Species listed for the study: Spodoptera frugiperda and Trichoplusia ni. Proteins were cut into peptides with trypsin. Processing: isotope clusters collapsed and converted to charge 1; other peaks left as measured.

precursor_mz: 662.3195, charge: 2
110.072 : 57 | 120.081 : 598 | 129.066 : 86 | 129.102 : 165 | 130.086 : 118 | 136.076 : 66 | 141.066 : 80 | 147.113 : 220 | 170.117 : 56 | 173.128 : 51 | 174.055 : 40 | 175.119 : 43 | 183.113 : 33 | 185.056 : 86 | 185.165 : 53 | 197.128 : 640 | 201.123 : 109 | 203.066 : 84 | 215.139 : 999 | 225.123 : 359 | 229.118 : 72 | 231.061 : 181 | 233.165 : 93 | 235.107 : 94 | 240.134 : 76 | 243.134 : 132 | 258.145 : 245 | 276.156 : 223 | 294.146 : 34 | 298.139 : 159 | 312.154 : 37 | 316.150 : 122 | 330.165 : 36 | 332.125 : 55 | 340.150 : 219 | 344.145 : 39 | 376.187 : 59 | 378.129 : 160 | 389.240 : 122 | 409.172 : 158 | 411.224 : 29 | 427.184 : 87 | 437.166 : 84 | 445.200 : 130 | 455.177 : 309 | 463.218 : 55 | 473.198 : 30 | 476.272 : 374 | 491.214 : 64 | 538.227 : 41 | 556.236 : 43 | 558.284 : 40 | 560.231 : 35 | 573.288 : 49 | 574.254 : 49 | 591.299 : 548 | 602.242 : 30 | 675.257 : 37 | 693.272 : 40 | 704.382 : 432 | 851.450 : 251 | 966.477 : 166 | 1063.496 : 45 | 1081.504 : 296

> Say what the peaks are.
mz,ion
120.081,F immonium
129.102,y1-H2O
130.086,y1-NH3
147.113,y1
173.128,internal-SL-CO
183.113,internal-SL-H2O
185.056,internal-DS-H2O
201.123,internal-SL
203.066,internal-DS
215.139,a2
225.123,b2-H2O
229.118,internal-LD
231.061,internal-DD
243.134,b2
258.145,y2-H2O
276.156,y2
298.139,internal-IDS-H2O
316.150,internal-IDS
330.165,a3
340.150,b3-H2O
344.145,internal-LDD
376.187,internal-DFI
378.129,internal-DDF
389.240,y3
455.177,b4-H2O
463.218,internal-FIDS
476.272,y4
491.214,internal-LDDF
573.288,y5-H2O
591.299,y5
602.242,b5-H2O
704.382,y6
851.450,y7
966.477,y8
1063.496,y9-H2O
1081.504,y9

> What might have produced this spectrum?
ELDDFIDSLEK, 99%